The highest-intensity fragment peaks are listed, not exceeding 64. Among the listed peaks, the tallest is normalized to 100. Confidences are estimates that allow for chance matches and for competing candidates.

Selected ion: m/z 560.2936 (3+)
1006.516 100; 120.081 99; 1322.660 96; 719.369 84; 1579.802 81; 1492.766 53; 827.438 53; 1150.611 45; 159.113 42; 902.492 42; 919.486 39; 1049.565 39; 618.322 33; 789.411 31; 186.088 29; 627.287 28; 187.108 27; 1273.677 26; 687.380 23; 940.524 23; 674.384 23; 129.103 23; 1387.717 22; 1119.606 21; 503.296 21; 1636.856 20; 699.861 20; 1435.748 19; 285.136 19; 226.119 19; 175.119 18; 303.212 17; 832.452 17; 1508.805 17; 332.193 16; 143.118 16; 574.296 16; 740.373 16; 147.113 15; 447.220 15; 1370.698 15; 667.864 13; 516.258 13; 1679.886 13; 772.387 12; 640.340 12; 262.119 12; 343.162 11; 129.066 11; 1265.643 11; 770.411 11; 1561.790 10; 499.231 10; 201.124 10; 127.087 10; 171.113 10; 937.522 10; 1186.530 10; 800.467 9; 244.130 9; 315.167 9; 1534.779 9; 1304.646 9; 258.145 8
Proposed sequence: VSGLGDTFIDKVDNAK
Posterior probability: 0.99
Lower-ranked matches: none in contention
Elemental formula: C73H119N19O26; Mass error: +1.0 ppm; Share of listed intensity explained: 51%; Cleavages seen: 13 of 15; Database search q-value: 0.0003; Precursor neutral mass: 1677.859 Da; Residues whose order the peaks leave open: K11-V12, N14-A15
Peaks accounted for: 120.081 -> Imm-F; 1322.660 -> y12; 1579.802 -> y15; 1492.766 -> y14; 1150.611 -> y10; 159.113 -> a2; 902.492 -> y8; 1049.565 -> y9; 789.411 -> y7; 186.088 -> internal NA; 187.108 -> b2; 674.384 -> y6; 129.103 -> y1-H2O; 1435.748 -> y13; 226.119 -> b3-H2O; 332.193 -> y3; 143.118 -> internal GL-CO; 147.113 -> y1; 447.220 -> y4; 772.387 -> y7-NH3; 343.162 -> internal GLGD; 1265.643 -> y11; 1561.790 -> y15-H2O; 201.124 -> y2-NH3; 171.113 -> internal GL; 244.130 -> b3; 315.167 -> y3-NH3; 1304.646 -> y12-H2O; 258.145 -> internal SGL

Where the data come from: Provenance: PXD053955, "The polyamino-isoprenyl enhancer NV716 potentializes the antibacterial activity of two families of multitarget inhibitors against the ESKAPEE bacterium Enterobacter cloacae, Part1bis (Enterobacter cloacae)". Origin (species): Enterobacter cloacae. The sample: strain: ATCC 23355; material: cell lysate; extract: streptavidin enrichment of click-labelled proteins. The proteins had been digested by trypsin. The instrument in this experiment was Q Exactive Plus. Fragment peaks have been charge-reduced to 1+ wherever their charge could be determined.